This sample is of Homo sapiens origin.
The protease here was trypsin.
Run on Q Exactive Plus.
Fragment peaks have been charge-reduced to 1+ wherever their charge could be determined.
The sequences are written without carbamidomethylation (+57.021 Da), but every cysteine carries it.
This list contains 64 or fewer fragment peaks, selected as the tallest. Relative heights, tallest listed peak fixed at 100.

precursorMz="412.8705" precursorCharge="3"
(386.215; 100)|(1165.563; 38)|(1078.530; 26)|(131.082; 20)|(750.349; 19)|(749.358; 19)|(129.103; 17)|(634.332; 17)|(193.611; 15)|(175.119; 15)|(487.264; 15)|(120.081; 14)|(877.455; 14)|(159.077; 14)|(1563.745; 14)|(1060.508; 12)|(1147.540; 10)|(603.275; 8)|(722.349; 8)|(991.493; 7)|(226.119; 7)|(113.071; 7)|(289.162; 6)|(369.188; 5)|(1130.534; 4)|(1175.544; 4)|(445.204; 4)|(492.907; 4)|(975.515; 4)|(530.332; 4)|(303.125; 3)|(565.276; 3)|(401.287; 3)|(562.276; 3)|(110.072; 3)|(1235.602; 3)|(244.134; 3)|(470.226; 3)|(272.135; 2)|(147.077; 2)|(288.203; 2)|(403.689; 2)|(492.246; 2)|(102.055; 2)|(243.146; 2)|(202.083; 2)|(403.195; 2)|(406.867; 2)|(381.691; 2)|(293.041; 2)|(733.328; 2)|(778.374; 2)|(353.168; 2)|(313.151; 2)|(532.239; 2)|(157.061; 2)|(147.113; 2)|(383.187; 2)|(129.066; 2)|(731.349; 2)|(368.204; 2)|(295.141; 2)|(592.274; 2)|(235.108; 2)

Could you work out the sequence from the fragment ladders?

The precursor appears at m/z 412.8705 with charge 3+; its neutral mass is 1235.590 Da.

y ions, from the C-terminus, starting at water plus a proton (19.018):
y1 175.119: +156.101 = R
y2 289.162: +114.043 = N
y3 386.215: +97.053 = P
y4 487.264: +101.049 = T
y5 634.332: +147.068 = F
y6 749.358: +115.026 = D
y7 877.455: +128.097 = K
y8 991.493: +114.038 = N
y9 1078.530: +87.037 = S
y10 1165.563: +87.033 = S
MH+ minus the last y ion: 71.03 = A

In the b series, reading runs from the N-terminus and begins at a proton (1.007):
b2 159.077: +158.070 = possibly A + S, or G + T (order not shown)
b 603.275: +444.198 = residues left unassigned
b 750.349: +147.074 = F

The assignment is ASSNKDFTPNR, and calculation gives its mass as 1235.589 Da.

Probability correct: 0.99
Annotation: Imm-F (120.08) | a2 (131.08) | b2 (159.08) | y1 (175.12) | y3 2+ (193.61) | int(SN) (202.08) | int(NK) (243.15) | y4 2+ (244.13) | y2-NH3 (272.14) | y2 (289.16) | int(TPN-H2O) (295.14) | int(TPN) (313.15) | y3-H2O (368.20) | y3-NH3 (369.19) | y3 (386.22) | precursor-H2O 3+ (406.87) | int(SNKD) (445.20) | y4 (487.26) | int(KDFT) (492.25) | b6 (603.28) | y5 (634.33) | a7 (722.35) | y6-H2O (731.35) | y6 (749.36) | b7 (750.35) | y7 (877.46) | y8 (991.49) | y9 (1078.53) | y10 (1165.56)